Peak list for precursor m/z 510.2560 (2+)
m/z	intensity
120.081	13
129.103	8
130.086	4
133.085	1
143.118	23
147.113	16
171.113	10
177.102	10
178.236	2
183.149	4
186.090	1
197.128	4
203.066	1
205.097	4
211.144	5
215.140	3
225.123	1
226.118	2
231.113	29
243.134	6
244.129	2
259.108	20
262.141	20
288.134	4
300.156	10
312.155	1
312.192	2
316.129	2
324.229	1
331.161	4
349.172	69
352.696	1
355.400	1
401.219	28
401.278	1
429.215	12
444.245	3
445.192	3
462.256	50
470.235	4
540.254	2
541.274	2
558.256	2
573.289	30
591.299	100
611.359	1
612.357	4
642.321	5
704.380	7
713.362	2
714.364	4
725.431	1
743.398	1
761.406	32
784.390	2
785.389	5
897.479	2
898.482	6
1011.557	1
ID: (-17.03)-QFGLEISDK 0.99
Chemical formula: C46H70N10O16
Theoretical neutral mass: 1018.4971 Da
Mass error: +0.3 ppm
Share of listed intensity explained: 89%
Cleavages seen: 7 of 8
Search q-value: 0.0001
From protein: Protein argonaute-2-like (LOC113497680, A0A7E5VYF7)
Location: 632-640
Organism: Trichoplusia ni
Observed mass: 1018.497 Da
Residues whose order the peaks leave open: Q1-F2
Explained peaks: 147.113 y1, 262.141 y2, 349.172 y3, 462.256 y4, 591.299 y5, 704.380 y6, 352.696 y6++, 761.406 y7, 259.108 b2, 316.129 b3, 429.215 b4, 558.256 b5, 129.103 y1-H2O, 130.086 y1-NH3, 244.129 y2-H2O, 331.161 y3-H2O, 444.245 y4-H2O, 573.289 y5-H2O, 743.398 y7-H2O, 231.113 a2, 288.134 a3, 401.219 a4, 143.118 internal GL-CO, 171.113 internal GL, 177.102 internal FG-CO, 203.066 internal SD, 205.097 internal FG, 215.140 internal LE-CO, 225.123 internal LE-H2O, 243.134 internal LE, 300.156 internal GLE, 445.192 internal EISD, 120.081 Imm-F

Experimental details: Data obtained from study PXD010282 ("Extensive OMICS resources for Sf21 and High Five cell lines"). Species in the dataset: Spodoptera frugiperda and Trichoplusia ni. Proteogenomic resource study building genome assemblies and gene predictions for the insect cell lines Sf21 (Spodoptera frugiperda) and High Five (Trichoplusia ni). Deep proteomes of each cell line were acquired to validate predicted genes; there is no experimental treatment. Peptides were produced with trypsin as the protease. The software merged each recognised isotope cluster into one peak at charge 1.